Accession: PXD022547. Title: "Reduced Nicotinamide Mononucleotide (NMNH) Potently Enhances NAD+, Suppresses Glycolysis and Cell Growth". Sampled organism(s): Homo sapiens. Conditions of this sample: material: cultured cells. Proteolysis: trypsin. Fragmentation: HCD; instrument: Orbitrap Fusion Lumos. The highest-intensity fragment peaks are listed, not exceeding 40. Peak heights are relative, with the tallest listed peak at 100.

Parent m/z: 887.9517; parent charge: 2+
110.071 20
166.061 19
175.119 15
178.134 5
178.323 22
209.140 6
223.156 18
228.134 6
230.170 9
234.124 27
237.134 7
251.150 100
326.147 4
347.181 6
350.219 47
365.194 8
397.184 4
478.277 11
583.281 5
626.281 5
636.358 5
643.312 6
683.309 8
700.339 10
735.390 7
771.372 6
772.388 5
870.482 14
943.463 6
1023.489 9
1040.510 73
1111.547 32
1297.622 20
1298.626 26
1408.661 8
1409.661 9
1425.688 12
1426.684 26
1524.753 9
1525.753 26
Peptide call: LHVQWAPTAAGPGGGAER
Posterior probability: 99%
Formula: C78H119N25O23 | Share of listed intensity explained: 73% | Bonds covered: 10 of 17 | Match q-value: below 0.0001 | Protein match: Peroxisomal leader peptide-processing protease (TYSND1, Q2T9J0) | Protein's organism: Homo sapiens | Neutral mass: 1773.889 Da
Ion assignments: [(251.150, "b2"), (1040.510, "y12"), (350.219, "b3"), (1111.547, "y13"), (1298.626, "y14 iso1"), (1297.622, "y14"), (110.071, "Imm-H"), (223.156, "a2"), (175.119, "y1"), (1425.688, "y15"), (478.277, "b4"), (700.339, "y8"), (1409.661, "y15-NH3 iso1"), (1524.753, "y16"), (1023.489, "y12-NH3"), (683.309, "y8-NH3"), (365.194, "int. HVQ"), (1408.661, "y15-NH3"), (237.134, "int. HV"), (735.390, "b6"), (209.140, "int. HV-CO"), (643.312, "y7"), (228.134, "int. VQ"), (943.463, "y11"), (771.372, "y9"), (626.281, "y7-NH3")]